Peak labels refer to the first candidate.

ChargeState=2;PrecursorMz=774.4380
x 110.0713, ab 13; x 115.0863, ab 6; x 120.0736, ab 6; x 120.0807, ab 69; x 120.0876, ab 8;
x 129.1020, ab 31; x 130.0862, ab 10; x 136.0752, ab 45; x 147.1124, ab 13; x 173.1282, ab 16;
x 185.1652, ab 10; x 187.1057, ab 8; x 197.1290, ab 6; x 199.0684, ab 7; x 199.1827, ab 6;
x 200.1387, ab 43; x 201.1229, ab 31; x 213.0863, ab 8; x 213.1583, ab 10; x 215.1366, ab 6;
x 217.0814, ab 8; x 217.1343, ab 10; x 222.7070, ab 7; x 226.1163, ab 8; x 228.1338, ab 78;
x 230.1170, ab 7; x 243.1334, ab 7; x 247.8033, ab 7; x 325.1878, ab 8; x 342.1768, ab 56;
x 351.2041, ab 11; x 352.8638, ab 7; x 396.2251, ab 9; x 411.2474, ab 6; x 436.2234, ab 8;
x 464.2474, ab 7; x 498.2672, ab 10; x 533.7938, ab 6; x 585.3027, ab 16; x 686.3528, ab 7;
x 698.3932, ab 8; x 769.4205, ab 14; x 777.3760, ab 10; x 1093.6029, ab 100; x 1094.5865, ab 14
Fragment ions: 1093.60 is y10, 228.13 is b2, 120.08 is F immonium, 342.18 is b3, 200.14 is a2, 201.12 is int(LS), 129.10 is y1-H2O, 585.30 is y5, 173.13 is int(LS-CO), 769.42 is y7, 147.11 is y1, 351.20 is y3, 498.27 is y4, 130.09 is y1-NH3, 396.23 is int(PQVA), 698.39 is y6, 226.12 is int(PQ), 325.19 is int(NLP)
Peptide matches:
1. NLNLPQVALSFGFK (90%)
PTMs: none; Chemical formula: C73H114N18O19; Calculated mass: 1546.8508 Da; Precursor mass error: +6.9 ppm; Matched intensity: 68%; Cleavages seen: 9 of 13; Protein's organism: Mus musculus; Measured neutral mass: 1546.861 Da; Order not fixed by the main ion series: N1-L2, P5-V7, G12-F13

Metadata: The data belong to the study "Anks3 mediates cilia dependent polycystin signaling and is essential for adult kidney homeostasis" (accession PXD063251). The origin of the sample is Mus musculus. Protein digestion was performed with trypsin. Spectrometer: Q Exactive Plus.